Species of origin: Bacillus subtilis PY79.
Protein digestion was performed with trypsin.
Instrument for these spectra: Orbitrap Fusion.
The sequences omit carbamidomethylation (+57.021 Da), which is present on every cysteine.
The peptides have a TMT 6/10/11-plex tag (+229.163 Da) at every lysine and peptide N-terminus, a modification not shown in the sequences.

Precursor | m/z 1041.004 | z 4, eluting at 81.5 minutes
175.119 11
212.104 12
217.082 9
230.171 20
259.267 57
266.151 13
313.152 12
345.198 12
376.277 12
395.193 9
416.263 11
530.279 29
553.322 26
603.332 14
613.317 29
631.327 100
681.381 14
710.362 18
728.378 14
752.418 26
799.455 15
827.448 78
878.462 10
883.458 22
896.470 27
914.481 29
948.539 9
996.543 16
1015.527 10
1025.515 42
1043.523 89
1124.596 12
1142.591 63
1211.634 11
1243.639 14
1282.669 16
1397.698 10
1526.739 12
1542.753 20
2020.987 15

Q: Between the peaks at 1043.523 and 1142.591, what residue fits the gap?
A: Between the peaks lies a gap of 99.068, matching valine (V), for which the residue mass is 99.068.

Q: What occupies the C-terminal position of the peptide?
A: Arginine, R.

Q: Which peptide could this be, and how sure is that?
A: DGQTPVSEVM(ox)STELVSGNPNM(ox)SLEDASQLMAQHQIR
Estimated confidence: 99%

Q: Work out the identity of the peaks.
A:
175.12 y1
416.26 y3
553.32 y4
681.38 y5
752.42 y6
883.46 y7
996.54 y8
1124.60 y9
1211.63 y10
1282.67 y11
1397.70 y12
1526.74 y13
345.20 b1
530.28 b3
631.33 b4
728.38 b5
827.45 b6
914.48 b7
1043.52 b8
1142.59 b9
2020.99 y18-CH4SO
613.32 b4-H2O
710.36 b5-H2O
896.47 b7-H2O
1025.52 b8-H2O
1542.75 b13-CH4SO
603.33 a4
799.46 a6
1015.53 a8
212.10 int(NP)
217.08 int(SE)
230.17 whole tag

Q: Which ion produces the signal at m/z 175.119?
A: m/z 175.119 = y1; the last residue (R), charge 1+.

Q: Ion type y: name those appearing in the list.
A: y1, y3, y4, y5, y6, y7, y8, y9, y10, y11, y12 and y13.

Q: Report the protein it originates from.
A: CBS domain-containing protein YhcV (yhcV, P54606), residues 63 to 98.

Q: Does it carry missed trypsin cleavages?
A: No.